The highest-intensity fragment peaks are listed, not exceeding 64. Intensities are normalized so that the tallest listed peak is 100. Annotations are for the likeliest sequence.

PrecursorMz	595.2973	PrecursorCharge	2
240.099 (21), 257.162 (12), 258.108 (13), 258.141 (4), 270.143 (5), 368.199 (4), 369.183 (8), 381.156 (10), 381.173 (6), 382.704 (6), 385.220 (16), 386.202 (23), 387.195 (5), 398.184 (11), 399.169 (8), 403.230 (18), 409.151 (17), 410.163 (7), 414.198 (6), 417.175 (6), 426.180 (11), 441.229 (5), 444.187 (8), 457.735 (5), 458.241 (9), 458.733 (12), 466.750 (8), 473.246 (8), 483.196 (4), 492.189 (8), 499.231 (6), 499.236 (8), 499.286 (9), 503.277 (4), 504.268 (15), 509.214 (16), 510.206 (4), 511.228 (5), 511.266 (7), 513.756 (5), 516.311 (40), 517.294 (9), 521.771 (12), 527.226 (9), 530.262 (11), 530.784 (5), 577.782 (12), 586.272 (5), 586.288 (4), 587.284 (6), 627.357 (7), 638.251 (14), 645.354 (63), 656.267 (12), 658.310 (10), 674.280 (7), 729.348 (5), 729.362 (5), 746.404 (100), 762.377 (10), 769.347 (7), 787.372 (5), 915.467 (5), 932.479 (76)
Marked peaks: 403.230 -> y3; 516.311 -> y4; 645.354 -> y5; 746.404 -> y6; 932.479 -> y7; 466.750 -> y7++; 530.784 -> y8++; 258.108 -> b2; 444.187 -> b3; 674.280 -> b5; 787.372 -> b6; 257.162 -> y2-H2O; 258.141 -> y2-NH3; 385.220 -> y3-H2O; 386.202 -> y3-NH3; 499.286 -> y4-NH3; 627.357 -> y5-H2O; 915.467 -> y7-NH3; 457.735 -> y7-H2O++; 458.241 -> y7-NH3++; 521.771 -> y8-H2O++; 240.099 -> b2-H2O; 426.180 -> b3-H2O; 527.226 -> b4-H2O; 656.267 -> b5-H2O; 769.347 -> b6-H2O; 586.288 -> precursor-H2O++; 399.169 -> internal WTE-H2O; 417.175 -> internal WTE; 530.262 -> internal WTEI
Interpretation: EQWTEIQQK (confidence 99%)
Chemical formula: C52H80N14O18; Precursor error: +2.1 ppm; Explained intensity: 67%; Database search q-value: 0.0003; Precursor neutral mass: 1188.580 Da

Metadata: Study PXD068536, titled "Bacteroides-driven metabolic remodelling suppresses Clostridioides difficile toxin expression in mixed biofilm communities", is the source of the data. Source organism: Phocaeicola dorei CL02T00C15. The study asks how Bacteroides species change Clostridioides difficile toxin expression in mixed biofilms. Proteomics compares Phocaeicola (Bacteroides) dorei biofilms grown alone with biofilms co-cultured with C. difficile, three biological replicates each. Conditions of this sample: strain: CL02T00C15; medium: SAB+ broth. The protein sample was treated with trypsin for digestion. Measurements were performed with timsTOF Pro as the instrument.